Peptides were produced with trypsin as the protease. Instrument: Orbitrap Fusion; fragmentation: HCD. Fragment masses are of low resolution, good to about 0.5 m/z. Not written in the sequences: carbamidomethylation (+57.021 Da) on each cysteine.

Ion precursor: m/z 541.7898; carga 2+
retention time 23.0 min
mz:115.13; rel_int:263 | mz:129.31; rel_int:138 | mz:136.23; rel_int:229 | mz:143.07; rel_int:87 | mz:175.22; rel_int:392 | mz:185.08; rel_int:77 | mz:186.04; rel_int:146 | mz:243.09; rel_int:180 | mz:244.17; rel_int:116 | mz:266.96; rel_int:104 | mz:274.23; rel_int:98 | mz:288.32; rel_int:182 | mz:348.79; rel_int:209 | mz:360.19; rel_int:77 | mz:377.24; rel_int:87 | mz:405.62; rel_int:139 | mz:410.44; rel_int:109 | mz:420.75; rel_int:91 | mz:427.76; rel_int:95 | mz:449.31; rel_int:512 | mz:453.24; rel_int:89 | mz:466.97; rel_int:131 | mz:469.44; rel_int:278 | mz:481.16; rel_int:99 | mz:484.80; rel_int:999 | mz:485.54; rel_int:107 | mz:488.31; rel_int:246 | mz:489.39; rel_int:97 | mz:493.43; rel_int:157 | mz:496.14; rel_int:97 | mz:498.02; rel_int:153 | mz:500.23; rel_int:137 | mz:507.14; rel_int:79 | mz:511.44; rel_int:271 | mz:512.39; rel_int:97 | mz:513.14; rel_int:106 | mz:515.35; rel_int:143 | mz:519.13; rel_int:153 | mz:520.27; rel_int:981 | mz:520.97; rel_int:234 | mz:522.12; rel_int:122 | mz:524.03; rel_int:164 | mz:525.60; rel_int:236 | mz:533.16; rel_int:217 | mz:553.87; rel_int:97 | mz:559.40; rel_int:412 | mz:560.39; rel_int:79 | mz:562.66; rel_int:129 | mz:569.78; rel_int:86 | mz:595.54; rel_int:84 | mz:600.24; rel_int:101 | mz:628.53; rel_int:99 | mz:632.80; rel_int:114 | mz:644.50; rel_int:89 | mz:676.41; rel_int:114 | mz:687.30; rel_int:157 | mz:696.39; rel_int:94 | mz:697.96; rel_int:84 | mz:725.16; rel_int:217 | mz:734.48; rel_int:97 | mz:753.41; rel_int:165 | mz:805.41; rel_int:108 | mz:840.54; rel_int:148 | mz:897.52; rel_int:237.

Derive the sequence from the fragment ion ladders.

Given a precursor m/z of 541.7898 and a charge of 2+, the neutral mass equals 1081.565 Da.

In the y series, reading runs from the C-terminus and begins at water plus a proton (19.018):
y1 175.22: +156.20 = R
y2 274.23: +99.01 = V
y4 488.31: +214.08 = a gap that fits D + V, or L/I + T (order open)
y5 559.40: +71.09 = A
y7 753.41: +194.01 = a gap that fits G + H, or P + P (order open)
y8 840.54: +87.13 = S
y9 897.52: +56.98 = G
Subtract the last y ion from the whole peptide (MH+): 185.05 = a gap that fits A + N, or G + K/Q (order open)

b ladder as read from the N-terminus, with a proton (1.007) as the base:
b 115.13: +114.12 = a mass that would fit N, or G + G
b 186.04: +70.91 = A
b 243.09: +57.05 = G

That gives {114.12}AGS{194.01}A{214.08}VR; these steps do not settle the rest.

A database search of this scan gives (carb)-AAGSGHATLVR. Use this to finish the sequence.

114.12 Da is (carb)-A, whose residues add up to 114.043.
194.01 Da is GH, whose residues add up to 194.080.
214.08 Da is TL, whose residues add up to 214.132.
Its calculated mass is 1081.563 Da, and the precursor gives 1081.565.

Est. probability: 90%
Annotated peaks:
115.13,b1+
175.22,y1+
186.04,b2+
243.09,b3+
274.23,y2+
348.79,y6++ or b8++
377.24,y7++
420.75,y8++
449.31,y9++
484.80,y10++
488.31,y4+
489.39,y4+ M+1
507.14,b6-NH3+
559.40,y5+
560.39,y5+ M+1
696.39,y6+ or b8+
753.41,y7+
840.54,y8+
897.52,y9+